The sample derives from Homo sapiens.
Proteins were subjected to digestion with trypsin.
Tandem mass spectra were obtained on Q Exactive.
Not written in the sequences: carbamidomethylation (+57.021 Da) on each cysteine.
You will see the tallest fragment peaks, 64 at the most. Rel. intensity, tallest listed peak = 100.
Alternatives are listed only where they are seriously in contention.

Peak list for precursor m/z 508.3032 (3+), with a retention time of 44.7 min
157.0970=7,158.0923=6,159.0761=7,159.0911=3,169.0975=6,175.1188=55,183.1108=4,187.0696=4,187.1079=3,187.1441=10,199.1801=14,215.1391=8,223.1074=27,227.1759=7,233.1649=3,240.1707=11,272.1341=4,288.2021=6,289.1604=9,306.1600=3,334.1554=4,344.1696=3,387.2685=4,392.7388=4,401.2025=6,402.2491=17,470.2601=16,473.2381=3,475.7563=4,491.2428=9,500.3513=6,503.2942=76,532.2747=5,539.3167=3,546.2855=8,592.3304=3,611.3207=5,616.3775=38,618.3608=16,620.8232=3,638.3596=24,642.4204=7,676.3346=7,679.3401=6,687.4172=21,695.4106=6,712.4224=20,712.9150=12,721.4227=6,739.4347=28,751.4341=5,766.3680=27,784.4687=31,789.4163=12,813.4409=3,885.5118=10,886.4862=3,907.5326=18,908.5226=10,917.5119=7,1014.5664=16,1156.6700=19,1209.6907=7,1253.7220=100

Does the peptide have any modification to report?
Affirmative: methylation on K5.

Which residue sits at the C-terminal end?
R, that is, arginine.

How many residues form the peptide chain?
14 amino acid residues.

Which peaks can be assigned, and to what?
b2 157.0970 | y1-NH3 158.0923 | int PA 169.0975 | y1 175.1188 | int LT-CO 187.1441 | int LT 215.1391 | int PK(me) 240.1707 | y2-NH3 272.1341 | y2 289.1604 | y7²⁺ 392.7388 | y3 402.2491 | int PK(me)ET 470.2601 | y4 503.2942 | y5 616.3775 | y11-H2O²⁺ 618.3608 | y6 687.4172 | y13²⁺ 712.4224 | b7-H2O 721.4227 | b7 739.4347 | y7 784.4687 | y8 885.5118 | b9 907.5326 | y9 1014.5664 | y10 1156.6700 | y11 1253.7220

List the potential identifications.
{"VGIPK(me)ETPALTINR": "strong, 90%"}

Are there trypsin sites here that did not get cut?
None were missed.

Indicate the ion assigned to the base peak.
Ion y11 is the peak at m/z 1253.7220: the last 11 residues (PKETPALTINR), charge 1+.

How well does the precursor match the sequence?
The m/z should be 508.3032 in theory, so the error is -0.1 ppm.

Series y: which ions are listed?
y1, y2, y3, y4, y5, y6, y7, y8, y9, y10, y11 and y13.